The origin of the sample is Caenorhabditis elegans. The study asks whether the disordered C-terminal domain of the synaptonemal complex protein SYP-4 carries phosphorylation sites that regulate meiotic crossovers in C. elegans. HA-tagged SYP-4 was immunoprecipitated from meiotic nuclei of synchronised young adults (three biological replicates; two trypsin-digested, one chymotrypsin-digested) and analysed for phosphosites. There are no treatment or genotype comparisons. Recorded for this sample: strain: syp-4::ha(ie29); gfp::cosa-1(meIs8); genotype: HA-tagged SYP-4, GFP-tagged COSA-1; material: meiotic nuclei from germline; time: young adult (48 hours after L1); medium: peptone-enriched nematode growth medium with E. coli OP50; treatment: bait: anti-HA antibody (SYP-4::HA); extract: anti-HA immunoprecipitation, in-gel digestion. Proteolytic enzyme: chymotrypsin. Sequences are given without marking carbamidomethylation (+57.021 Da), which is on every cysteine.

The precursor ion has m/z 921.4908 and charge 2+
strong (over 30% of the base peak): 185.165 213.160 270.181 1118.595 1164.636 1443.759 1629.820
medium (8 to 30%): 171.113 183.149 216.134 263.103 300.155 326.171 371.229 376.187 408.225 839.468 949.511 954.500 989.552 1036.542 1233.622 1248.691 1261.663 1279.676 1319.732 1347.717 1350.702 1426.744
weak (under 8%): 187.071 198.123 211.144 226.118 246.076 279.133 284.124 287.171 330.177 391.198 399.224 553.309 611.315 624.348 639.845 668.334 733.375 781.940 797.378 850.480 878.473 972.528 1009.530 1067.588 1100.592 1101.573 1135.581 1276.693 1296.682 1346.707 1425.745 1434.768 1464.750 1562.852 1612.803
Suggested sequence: VIGEPIDERGPIASKNF (0.99)
Formula: C82H132N22O26; Theoretical neutral mass: 1840.9683 Da; Backbone bonds with an ion: 12 of 16; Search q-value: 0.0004; Protein match: ATP synthase subunit beta, mitochondrial (atp-2, P46561); Location: 156-172; Species: Caenorhabditis elegans; Measured neutral mass: 1840.967 Da; Peptide ends: one end was not made by the enzyme
Assigned peaks:
* 171.11 = int. IG
* 183.15 = int. PI-CO
* 185.17 = a2
* 187.07 = int. GE
* 198.12 = int. SK-H2O
* 211.14 = int. PI
* 213.16 = b2
* 216.13 = int. SK
* 263.10 = y2-NH3
* 270.18 = b3
* 284.12 = int. GEP
* 287.17 = int. ASK
* 300.16 = int. IGE
* 326.17 = int. PID
* 330.18 = int. SKN
* 371.23 = a4
* 391.20 = y3-NH3
* 399.22 = b4
* 408.23 = y3
* 611.32 = int. PIDER
* 668.33 = int. PIDERG
* 972.53 = y9-NH3
* 989.55 = y9
* 1009.53 = b9
* 1100.59 = y10-H2O
* 1101.57 = y10-NH3
* 1118.60 = y10
* 1233.62 = y11
* 1248.69 = a12
* 1276.69 = b12
* 1319.73 = a13
* 1346.71 = y12
* 1347.72 = b13
* 1425.75 = y13-H2O
* 1426.74 = y13-NH3
* 1434.77 = b14
* 1443.76 = y13
* 1562.85 = b15
* 1612.80 = y15-NH3
* 1629.82 = y15